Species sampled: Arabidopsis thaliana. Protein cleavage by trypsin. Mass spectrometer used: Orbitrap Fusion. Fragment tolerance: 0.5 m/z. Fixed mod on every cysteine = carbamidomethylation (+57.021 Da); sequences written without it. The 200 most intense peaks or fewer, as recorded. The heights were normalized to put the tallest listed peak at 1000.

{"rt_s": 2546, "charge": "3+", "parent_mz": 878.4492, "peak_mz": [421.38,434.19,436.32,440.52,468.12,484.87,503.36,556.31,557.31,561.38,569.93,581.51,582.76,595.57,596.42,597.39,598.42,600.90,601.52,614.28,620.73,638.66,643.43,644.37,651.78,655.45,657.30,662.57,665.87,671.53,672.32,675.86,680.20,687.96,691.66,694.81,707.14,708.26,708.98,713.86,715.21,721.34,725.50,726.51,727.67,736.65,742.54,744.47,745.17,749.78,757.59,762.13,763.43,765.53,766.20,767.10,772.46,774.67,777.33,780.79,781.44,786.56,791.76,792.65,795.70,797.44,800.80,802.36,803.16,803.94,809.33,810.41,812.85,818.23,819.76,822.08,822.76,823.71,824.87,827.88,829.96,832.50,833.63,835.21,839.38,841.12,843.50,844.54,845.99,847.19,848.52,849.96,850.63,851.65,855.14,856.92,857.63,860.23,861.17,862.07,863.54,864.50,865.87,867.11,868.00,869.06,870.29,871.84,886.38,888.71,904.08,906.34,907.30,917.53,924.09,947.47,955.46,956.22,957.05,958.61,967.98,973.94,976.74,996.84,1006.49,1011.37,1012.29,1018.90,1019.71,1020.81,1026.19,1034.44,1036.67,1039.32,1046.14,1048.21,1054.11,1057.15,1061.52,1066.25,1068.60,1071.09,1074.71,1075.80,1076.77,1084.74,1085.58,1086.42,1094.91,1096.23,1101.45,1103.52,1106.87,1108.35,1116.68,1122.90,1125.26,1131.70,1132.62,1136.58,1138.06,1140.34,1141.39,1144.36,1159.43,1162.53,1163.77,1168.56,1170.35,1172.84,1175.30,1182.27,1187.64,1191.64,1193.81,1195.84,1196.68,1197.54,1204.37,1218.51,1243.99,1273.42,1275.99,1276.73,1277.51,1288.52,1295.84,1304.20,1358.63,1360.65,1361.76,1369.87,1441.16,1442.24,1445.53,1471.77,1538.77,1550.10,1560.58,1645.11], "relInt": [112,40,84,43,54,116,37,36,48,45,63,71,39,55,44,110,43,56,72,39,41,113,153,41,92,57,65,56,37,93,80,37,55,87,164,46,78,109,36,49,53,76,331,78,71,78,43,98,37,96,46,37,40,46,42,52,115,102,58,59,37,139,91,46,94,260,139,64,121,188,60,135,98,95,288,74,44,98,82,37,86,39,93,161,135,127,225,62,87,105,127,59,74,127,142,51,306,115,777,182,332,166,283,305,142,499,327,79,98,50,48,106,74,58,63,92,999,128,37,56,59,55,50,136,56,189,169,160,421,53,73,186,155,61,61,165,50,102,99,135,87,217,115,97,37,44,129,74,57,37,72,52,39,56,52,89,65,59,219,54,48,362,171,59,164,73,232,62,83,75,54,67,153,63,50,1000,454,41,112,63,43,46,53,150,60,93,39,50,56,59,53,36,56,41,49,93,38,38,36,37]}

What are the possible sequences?
ILQELQPHDGNILQM(+15.99)DESALQPK
How sure: confident
Next best: none close

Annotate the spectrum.
1195.84 is b(21) 2+, 1140.34 is y(20) 2+, 725.50 is b(6), 1034.44 is y(9), 1018.90 is y(18) 2+, 643.43 is y(6), 800.80 is b(14) 2+, 772.46 is y(7), 638.66 is y(11) 2+, 1204.37 is y(21) 2+, 597.39 is b(5), 906.34 is y(16) 2+, 1471.77 is b(13), 726.51 is b(6) iso1, 1162.53 is y(10), 1358.63 is b(12), 598.42 is b(5) iso1, 644.37 is y(6) iso1, 556.31 is y(5)

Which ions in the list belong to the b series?
b5, b6, b12, b13, b14 and b21.

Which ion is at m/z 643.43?
m/z 643.43: y(6), the last 6 residues (SALQPK), charge 1+.

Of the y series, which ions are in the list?
y5, y6, y7, y9, y10, y11, y16, y18, y20 and y21.